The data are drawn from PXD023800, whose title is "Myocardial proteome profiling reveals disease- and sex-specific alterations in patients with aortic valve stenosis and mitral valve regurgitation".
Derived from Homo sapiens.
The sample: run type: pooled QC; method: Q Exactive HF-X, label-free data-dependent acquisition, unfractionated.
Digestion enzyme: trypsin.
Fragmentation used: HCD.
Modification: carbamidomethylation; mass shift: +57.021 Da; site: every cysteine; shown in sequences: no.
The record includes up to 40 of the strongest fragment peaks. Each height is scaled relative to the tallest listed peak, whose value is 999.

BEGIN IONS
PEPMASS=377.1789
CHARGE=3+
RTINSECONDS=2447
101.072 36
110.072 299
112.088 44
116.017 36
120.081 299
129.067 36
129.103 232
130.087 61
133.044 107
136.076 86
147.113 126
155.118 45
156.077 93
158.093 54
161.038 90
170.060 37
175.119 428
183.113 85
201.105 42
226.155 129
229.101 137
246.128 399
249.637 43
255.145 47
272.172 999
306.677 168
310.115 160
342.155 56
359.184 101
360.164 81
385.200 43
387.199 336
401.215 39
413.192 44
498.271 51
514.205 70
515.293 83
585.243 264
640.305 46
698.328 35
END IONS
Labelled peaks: 175.119 = y1; 272.172 = y2; 387.199 = y3; 158.093 = y1-NH3; 255.145 = y2-NH3; 133.044 = a1; 246.128 = a2; 101.072 = int(AG-CO); 129.067 = int(AG); 310.115 = int(HGD); 342.155 = int(GFH); 413.192 = int(AGFH); 110.072 = Imm-H; 112.088 = Imm-R-NH3; 120.081 = Imm-F
Best candidate: CIAGFHGDPR
Match confidence: 90%
Runners-up: n/a
Modifications: only the fixed ones
Mass error: +1.2 ppm
Explained intensity: 60%
Backbone bonds with an ion: 3 of 9
Protein: Laminin subunit beta-2 (LAMB2, P55268)
Location: 908-917
Protein's organism: Homo sapiens
Order not shown by the fragments: C1-G7